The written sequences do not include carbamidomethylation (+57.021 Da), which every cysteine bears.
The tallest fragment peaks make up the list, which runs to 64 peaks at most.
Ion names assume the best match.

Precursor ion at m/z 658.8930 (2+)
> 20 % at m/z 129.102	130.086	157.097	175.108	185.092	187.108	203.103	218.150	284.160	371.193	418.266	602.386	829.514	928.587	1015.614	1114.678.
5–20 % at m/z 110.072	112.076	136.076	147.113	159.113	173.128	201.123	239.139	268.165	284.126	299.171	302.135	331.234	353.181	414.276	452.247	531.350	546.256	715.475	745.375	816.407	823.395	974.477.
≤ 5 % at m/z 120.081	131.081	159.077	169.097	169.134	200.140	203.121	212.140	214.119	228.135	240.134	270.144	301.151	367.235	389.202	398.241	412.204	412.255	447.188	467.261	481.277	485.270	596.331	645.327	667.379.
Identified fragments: y1-H2O at 129.102 | y1-NH3 at 130.086 | y1 at 147.113 | internal-VS-CO at 159.113 | internal-VS-H2O at 169.097 | a2 at 175.108 | b2-H2O at 185.092 | internal-VS at 187.108 | y2-H2O at 200.140 | y2-NH3 at 201.123 | b2 at 203.103 | internal-VN at 214.119 | y2 at 218.150 | internal-NL at 228.135 | b3-H2O at 284.160 | internal-NLA at 299.171 | internal-SVN at 301.151 | y3 at 331.234 | b4-H2O at 371.193 | b4 at 389.202 | internal-VNLA at 398.241 | internal-NLAL at 412.255 | y4 at 418.266 | y5 at 531.350 | y6 at 602.386 | y7 at 715.475 | y8 at 829.514 | y9 at 928.587 | y10 at 1015.614 | y11 at 1114.678
Assignment: TTVSVNLALSLAK
Confidence in the match: secure
Mods: none | Formula: C58H105N15O19 | Monoisotopic mass: 1315.7711 Da | Matched intensity: 77% | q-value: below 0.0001 | From protein: Iron-sulfur cluster carrier protein (NVIE_003770, A0A060HCV6) | Protein positions: 111-123 | Neutral mass: 1315.771 Da

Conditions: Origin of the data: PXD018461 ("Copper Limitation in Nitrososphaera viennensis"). Origin (species): Nitrososphaera viennensis EN76. Sample details: strain: EN76; material: cells; treatment: copper limitation (TETA chelator); time: 13 days; extract: TRIzol protein extract. Cleavage enzyme: trypsin. Mass spectrometer: Q Exactive Plus. Fragments with a clear isotope pattern were recalculated as singly charged ions.